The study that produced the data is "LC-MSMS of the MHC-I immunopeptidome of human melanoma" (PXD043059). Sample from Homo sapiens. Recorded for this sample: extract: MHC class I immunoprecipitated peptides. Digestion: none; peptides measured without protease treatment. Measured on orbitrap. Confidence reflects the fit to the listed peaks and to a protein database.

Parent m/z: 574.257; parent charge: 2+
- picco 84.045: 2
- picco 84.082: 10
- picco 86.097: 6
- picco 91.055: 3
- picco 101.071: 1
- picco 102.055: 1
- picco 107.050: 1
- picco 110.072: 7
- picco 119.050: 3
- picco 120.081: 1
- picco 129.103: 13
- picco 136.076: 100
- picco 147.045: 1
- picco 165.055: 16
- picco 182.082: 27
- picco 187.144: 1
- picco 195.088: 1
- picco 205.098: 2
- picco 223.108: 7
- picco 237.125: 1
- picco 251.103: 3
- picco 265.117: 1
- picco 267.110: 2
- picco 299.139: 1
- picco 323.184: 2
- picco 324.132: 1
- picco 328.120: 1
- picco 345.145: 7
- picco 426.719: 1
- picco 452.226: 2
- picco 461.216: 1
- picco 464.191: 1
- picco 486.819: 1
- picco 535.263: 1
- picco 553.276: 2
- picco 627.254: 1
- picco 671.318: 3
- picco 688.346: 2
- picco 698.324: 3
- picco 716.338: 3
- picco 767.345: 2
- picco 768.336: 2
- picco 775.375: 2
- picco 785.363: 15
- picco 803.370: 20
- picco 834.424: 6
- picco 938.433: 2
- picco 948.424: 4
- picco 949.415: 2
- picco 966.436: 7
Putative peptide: KGHETYSYY, very strong, 99%
Mods: none; Chemical formula: C53H70N12O17; Monoisotopic mass: 1146.4982 Da; Cleavages seen: 6 of 8; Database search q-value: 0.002; Measured neutral mass: 1146.499 Da
Fragment assignments:
immonium Y: 136.076
y1: 182.082
b7: 803.370
b7-H2O: 785.363
immonium K-NH3: 84.082
int. YS-CO: 223.108
y2: 345.145
b8: 966.436
immonium H: 110.072
b8-H2O: 948.424
int. YS: 251.103
b6: 716.338
b6-H2O: 698.324
a8: 938.433
int. HE: 267.110
b4: 452.226
a7: 775.375
b5: 553.276
b3: 323.184
immonium E-H2O: 84.045
a6: 688.346
b8-NH3: 949.415
b5-H2O: 535.263
int. GHE: 324.132
int. TY-CO: 237.125
int. GH: 195.088
immonium E: 102.055
int. TY: 265.117